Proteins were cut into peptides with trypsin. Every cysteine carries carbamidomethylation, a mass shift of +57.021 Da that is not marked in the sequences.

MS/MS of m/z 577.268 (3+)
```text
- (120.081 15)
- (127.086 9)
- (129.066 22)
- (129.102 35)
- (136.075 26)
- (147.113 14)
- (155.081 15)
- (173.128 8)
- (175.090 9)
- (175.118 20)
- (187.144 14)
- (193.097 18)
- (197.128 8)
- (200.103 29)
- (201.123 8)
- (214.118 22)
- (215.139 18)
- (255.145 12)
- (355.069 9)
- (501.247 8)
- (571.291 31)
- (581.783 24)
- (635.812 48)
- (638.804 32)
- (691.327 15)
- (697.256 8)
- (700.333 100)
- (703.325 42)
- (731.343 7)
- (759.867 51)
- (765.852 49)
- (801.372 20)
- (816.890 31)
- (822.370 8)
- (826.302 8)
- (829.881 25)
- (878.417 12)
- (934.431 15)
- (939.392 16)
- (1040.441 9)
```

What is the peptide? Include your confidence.
AGAMEEGREQAVYYR (prob. 99%)

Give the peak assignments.
700.33: y_11++
765.85: y_12++
635.81: y_10++
571.29: y_9++
200.10: b_3
136.08: imm. Y
829.88: y_14++
129.07: b_2
801.37: y_13++
175.12: y_1
691.33: y_11-H2O++
501.25: y_3

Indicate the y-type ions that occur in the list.
y1, y3, y9, y10, y11, y12, y13 and y14.